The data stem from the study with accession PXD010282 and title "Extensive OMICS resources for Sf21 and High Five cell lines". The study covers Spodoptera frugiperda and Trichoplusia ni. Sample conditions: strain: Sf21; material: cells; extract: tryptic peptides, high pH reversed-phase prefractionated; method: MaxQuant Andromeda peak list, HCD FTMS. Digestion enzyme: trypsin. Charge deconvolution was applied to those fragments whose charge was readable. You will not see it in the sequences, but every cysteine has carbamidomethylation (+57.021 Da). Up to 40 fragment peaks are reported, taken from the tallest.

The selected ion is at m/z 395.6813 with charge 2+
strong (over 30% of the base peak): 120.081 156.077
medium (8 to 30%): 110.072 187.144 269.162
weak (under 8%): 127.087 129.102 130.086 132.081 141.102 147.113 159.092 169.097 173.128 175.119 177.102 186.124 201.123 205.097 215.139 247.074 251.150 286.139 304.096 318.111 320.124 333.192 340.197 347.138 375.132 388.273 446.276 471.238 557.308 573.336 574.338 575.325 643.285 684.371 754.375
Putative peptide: FGDMALH
Conf.: 99%
Mods: none; Calculated monoisotopic mass: 789.3480 Da; Share of listed intensity explained: 72%; Bond coverage: 6 of 6; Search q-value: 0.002; Neutral mass: 789.348 Da
Annotation: 120.081 [imm(F)], 156.077 [y1], 110.072 [imm(H)], 269.162 [y2], 375.132 [int. GDMA], 177.102 [a2], 304.096 [int. GDM], 643.285 [y6], 205.097 [b2], 318.111 [int. DMA], 247.074 [int. DM], 340.197 [y3], 320.124 [b3], 471.238 [y4], 251.150 [y2-H2O]